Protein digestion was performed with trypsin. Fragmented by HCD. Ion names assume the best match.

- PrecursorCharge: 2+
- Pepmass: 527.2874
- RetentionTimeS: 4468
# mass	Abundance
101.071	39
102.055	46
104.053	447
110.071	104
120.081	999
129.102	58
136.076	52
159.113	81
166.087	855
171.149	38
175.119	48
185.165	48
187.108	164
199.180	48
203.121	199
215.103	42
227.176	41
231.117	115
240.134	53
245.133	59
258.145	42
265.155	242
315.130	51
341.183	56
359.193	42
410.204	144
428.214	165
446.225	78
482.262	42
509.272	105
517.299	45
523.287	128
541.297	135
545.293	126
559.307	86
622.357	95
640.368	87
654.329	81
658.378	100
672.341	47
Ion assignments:
| m/z | ion |
|---|---|
| 166.087 | y1 |
| 265.155 | y2 |
| 187.108 | b2 |
| 545.293 | b6 |
| 658.378 | b7 |
| 640.368 | b7-H2O |
| 159.113 | a2 |
| 517.299 | a6 |
| 199.180 | internal LI-CO |
| 203.121 | internal MV-CO |
| 227.176 | internal LI |
| 231.117 | internal MV |
| 240.134 | internal GSL-H2O |
| 245.133 | internal IM |
| 258.145 | internal GSL |
| 359.193 | internal TGSL |
| 104.053 | immonium M |
| 120.081 | immonium F |
Rank 1: VSTGSLIMVF
How sure: near certain
PTMs: none | Elemental formula: C48H80N10O14S | Mass error: +2.5 ppm | Share of listed intensity explained: 69% | Bond coverage: 5 of 9 | Order taken from the database: V1-S2, T3-L6